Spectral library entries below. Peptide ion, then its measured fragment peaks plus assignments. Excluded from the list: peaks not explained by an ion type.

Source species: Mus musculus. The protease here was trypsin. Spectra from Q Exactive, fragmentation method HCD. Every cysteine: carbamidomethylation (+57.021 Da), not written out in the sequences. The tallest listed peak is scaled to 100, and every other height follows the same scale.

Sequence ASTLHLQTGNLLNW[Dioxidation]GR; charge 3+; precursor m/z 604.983
131.081 ... 6 a2
158.092 ... 4 y1-NH3
159.076 ... 8 b2
175.118 ... 5 y1
200.139 ... 5 NL-CO internal
228.134 ... 4 NL internal
232.140 ... 7 y2
242.113 ... 4 b3-H2O
251.149 ... 5 LH internal
273.119 ... 4 TGN internal
333.118 ... 4 NW[Dioxidation] internal
339.170 ... 2 y5^2
352.196 ... 6 TLH internal
386.202 ... 1 TGNL internal
395.713 ... 2 y6^2
433.181 ... 12 y3-NH3
439.230 ... 2 STLH internal
446.237 ... 2 b9-H2O^2
450.206 ... 10 y3
482.274 ... 2 a5
503.257 ... 2 b10-H2O^2
510.265 ... 10 b5
512.264 ... 5 b10^2
547.225 ... 10 y4-NH3
564.251 ... 100 y4
568.806 ... 7 b11^2
595.358 ... 2 a6
623.351 ... 14 b6
660.307 ... 4 y5-NH3
677.335 ... 77 y5
751.410 ... 11 b7
790.419 ... 15 y6
834.442 ... 2 b8-H2O
852.450 ... 4 b8
891.469 ... 2 b9-H2O
904.465 ... 7 y7
909.477 ... 7 b9
944.449 ... 1 y8-NH3
961.485 ... 5 y8
995.528 ... 2 a10
1005.502 ... 2 b10-H2O
1006.495 ... 4 b10-NH3
1023.519 ... 32 b10
1062.527 ... 2 y9
1108.614 ... 2 a11
1119.573 ... 1 b11-NH3
1136.606 ... 9 b11
1190.588 ... 2 y10
1303.674 ... 2 y11
Match probability: 0.90